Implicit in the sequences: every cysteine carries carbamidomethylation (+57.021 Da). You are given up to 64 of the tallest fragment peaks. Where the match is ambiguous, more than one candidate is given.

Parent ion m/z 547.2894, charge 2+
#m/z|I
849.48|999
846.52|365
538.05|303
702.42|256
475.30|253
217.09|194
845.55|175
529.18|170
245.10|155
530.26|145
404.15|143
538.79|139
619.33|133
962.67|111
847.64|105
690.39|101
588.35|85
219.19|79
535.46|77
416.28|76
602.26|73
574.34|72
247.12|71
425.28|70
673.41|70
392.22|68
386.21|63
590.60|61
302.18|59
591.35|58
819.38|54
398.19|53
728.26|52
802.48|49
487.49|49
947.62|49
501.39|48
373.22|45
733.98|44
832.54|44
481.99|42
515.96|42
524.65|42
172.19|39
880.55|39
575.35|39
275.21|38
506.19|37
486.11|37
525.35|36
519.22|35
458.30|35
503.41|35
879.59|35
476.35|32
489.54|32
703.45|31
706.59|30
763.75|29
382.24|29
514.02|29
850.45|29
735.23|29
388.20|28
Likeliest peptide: MLFNLAEQK, probability 0.99
Modified residues: none | Molecular formula: C49H80N12O14S | Calculated monoisotopic mass: 1092.5638 Da | Error: +0.4 ppm | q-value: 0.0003 | Protein: Uncharacterized amino acid permease YtnA (ytnA, O34618) | Protein positions: 309-317 | Neutral mass: 1092.564 Da | Residues whose order the peaks leave open: none
Fragment matches: 849.48 -> y7; 538.05 -> prec-H2O²⁺; 702.42 -> y6; 475.30 -> y4; 217.09 -> a2; 245.10 -> b2; 404.15 -> y3; 619.33 -> b5; 962.67 -> y8; 690.39 -> b6; 588.35 -> y5; 602.26 -> b5-NH3; 425.28 -> y7²⁺; 673.41 -> b6-NH3; 392.22 -> b3; 386.21 -> y3-H2O; 819.38 -> b7; 802.48 -> b7-NH3; 947.62 -> b8; 832.54 -> y7-NH3; 275.21 -> y2; 506.19 -> b4; 458.30 -> y4-NH3; 476.35 -> y4 iso1; 703.45 -> y6 iso1; 850.45 -> y7 iso1

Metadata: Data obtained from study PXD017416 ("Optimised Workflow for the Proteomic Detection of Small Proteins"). The analysed material came from Bacillus subtilis subsp. subtilis str. 168. Experimental condition: strain: 168 trp+; material: cells; extract: trypsin digest; method: LTQ Orbitrap Elite, CID. Proteins were cut into peptides with trypsin. Fragment ions were generated by CID. Fragments were measured at unit resolution, so match them within 0.5 m/z.